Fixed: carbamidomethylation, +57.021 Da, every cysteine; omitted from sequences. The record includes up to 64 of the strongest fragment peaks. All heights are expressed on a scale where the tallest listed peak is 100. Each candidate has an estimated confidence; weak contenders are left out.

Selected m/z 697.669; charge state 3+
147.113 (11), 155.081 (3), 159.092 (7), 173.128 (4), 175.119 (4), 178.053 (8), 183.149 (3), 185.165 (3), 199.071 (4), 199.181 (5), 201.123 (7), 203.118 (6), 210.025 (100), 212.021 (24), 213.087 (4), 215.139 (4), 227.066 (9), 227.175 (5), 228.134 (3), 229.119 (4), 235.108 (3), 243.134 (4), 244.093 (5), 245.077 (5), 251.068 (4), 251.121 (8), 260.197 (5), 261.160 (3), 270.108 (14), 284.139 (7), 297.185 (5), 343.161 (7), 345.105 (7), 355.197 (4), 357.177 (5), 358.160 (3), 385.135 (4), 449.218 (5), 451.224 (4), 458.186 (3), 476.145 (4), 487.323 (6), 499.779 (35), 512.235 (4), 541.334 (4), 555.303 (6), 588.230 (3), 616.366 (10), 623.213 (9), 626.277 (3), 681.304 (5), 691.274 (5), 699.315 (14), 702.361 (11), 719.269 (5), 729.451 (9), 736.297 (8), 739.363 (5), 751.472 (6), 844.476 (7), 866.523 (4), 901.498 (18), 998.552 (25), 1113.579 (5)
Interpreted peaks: y1 at 147.11 | y2 at 260.20 | y4 at 487.32 | y5 at 616.37 | y6 at 729.45 | y7 at 844.48 | y8 at 901.50 | y9 at 998.55 | y9^2+ at 499.78 | y10 at 1113.58 | b5 at 623.21 | b6 at 736.30 | b6-NH3 at 719.27 | a2 at 251.12 | int(DPG) at 270.11 | int(NDL) at 343.16 | int(DND) at 345.11 | int(IEN) at 357.18 | int(IED) at 358.16 | int(DPGD) at 385.14 | int(DNDL) at 458.19 | int(MDND) at 476.15 | int(PGDIE) at 512.24 | int(PGDIEN) at 626.28
Possible peptides:
1. FMDNDLIEDPGDIENLIK: 99%
Mods: none
Formula: C91H143N21O33S
Taxon: Porites lobata
Order not fixed by the main ion series: F1-D5, I7-E8, N15-L16

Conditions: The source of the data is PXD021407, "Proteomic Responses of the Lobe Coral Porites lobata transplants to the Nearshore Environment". Sampled organism(s): Porites lobata. Recorded for this sample: material: coral fragment; extract: host S9 post-mitochondrial protein fraction, tryptic digest. Proteolysis: trypsin. Setup: Q Exactive, HCD.